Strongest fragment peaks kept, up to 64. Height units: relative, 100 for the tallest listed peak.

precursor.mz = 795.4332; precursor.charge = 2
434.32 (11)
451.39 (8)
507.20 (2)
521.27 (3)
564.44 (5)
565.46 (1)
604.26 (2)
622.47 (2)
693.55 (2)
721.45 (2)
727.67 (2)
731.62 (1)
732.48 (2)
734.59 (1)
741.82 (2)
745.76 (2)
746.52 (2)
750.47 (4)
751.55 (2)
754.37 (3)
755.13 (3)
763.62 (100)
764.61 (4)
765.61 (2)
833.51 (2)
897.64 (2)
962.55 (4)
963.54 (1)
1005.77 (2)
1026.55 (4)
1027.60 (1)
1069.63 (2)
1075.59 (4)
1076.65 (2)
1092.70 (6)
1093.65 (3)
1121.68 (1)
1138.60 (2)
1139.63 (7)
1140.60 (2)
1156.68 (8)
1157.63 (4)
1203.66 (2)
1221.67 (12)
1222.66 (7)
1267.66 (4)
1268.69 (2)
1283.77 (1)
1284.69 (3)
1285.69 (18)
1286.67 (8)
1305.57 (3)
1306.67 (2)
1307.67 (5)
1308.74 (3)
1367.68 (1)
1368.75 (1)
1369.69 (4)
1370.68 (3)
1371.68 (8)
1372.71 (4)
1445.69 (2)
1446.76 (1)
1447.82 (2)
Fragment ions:
  451.39 y1+ +K(itraq8)
  564.44 y2+ +L
  693.55 y3+ +E
  1156.68 y7+
  434.32 b1+ +(itraq8)-E
  521.27 b2+ +S
  622.47 b3+ +T
  750.47 b4+ +Q
  1026.55 b6+ +M(ox)E
  604.26 b3-H2O+
  732.48 b4-H2O+
  565.46 y2+ 13C
  751.55 b4+ 13C
  1027.60 b6+ 13C
  1157.63 y7+ 13C
Candidate sequences:
#1 (itraq8)-ESTQM(ox)ELK(itraq8) (prob. 0.90)
Modified residues: an iTRAQ 8-plex tag on the N-terminus, oxidation on M5 and an iTRAQ 8-plex tag on K8; Chemical formula: C53[13C]14H116N16[15N]2O23S; Bonds covered: 7 of 7; Measured neutral mass: 1588.852 Da; Stretches of unproven order: none

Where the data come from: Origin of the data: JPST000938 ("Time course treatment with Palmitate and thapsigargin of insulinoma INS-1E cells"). The sample was taken from Rattus rattus. Enzymatic digestion was performed using trypsin. Instrument = LTQ Orbitrap Velos; fragmentation = CID. MS2 resolution: low (0.5 m/z tolerance).